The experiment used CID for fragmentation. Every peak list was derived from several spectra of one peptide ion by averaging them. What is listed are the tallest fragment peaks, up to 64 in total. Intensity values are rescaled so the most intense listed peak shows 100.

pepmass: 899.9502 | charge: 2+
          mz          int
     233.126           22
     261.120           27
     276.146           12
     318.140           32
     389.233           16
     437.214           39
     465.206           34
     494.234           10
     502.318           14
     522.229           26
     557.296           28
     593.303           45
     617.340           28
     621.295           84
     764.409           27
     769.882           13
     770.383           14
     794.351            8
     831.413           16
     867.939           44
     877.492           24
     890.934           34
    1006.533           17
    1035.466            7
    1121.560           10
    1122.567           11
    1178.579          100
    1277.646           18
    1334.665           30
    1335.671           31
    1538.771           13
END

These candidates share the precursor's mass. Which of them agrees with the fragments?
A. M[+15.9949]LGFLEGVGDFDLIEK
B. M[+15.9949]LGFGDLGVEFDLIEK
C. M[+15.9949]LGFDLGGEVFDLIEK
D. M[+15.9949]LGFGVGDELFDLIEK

Best fit: D
In terms of matched b and y ions, the counts are 12 for A, 14 for B, 12 for C and 19 for D.

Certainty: 99%
Fragment ions: y10+ 1178.579, b6+ 621.295, a6+ 593.303, precursor-CH4SO++ 867.939, a4+ 437.214, b4+ 465.206, precursor-H2O++ 890.934, b3+ 318.140, y12+ 13C 1335.671, y12+ 1334.665, b6-CH4SO+ 557.296, y5+ 617.340, y6+ 764.409, b2+ 261.120, b5+ 522.229, y7+ 877.492, a2+ 233.126, y11+ 1277.646, y8+ 1006.533, y3+ 389.233, y14++ 13C 770.383, y4+ 502.318, y14+ 1538.771, y14++ 769.882, y2+ 276.146, y9+ 13C 1122.567, a5+ 494.234, y9+ 1121.560, b10+ 1035.466